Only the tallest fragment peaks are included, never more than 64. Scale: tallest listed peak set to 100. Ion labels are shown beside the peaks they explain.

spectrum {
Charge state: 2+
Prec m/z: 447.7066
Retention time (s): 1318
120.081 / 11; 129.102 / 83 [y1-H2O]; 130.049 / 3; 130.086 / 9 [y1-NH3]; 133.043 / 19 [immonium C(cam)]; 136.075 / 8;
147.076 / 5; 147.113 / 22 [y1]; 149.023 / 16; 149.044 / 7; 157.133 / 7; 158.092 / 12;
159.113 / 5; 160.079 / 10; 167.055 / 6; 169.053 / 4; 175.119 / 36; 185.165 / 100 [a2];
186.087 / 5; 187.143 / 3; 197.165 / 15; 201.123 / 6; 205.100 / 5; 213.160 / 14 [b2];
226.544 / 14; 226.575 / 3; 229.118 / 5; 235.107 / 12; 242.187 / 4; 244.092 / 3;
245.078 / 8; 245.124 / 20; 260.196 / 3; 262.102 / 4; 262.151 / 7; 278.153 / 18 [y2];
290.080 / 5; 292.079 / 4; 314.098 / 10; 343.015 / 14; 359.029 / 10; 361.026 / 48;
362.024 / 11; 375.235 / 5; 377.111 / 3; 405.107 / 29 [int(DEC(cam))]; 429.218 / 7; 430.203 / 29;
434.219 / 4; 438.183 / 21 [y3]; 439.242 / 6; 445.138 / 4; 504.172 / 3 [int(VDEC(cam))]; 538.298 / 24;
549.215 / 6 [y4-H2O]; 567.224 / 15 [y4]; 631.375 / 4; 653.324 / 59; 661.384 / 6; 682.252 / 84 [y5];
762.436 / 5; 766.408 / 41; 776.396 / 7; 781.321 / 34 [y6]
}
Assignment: LVDEC(cam)MK (99%)
Elemental formula: C36H63N9O13S2; Theoretical neutral mass: 893.3987 Da; Error: -0.0 ppm; Intensity explained: 45%; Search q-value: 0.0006; Organism: Fervidobacterium changbaicum; Order not fixed by the main ion series: none

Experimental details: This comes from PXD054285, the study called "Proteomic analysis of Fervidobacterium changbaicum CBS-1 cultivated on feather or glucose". Source species: Fervidobacterium changbaicum. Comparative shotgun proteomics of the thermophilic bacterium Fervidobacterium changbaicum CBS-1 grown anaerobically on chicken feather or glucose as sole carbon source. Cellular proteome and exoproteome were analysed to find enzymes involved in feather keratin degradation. The sample: strain: CBS-1; genome: CP026721. The peptides come from proteins digested with trypsin. The experiment used Orbitrap Exploris 480 as its mass spectrometer.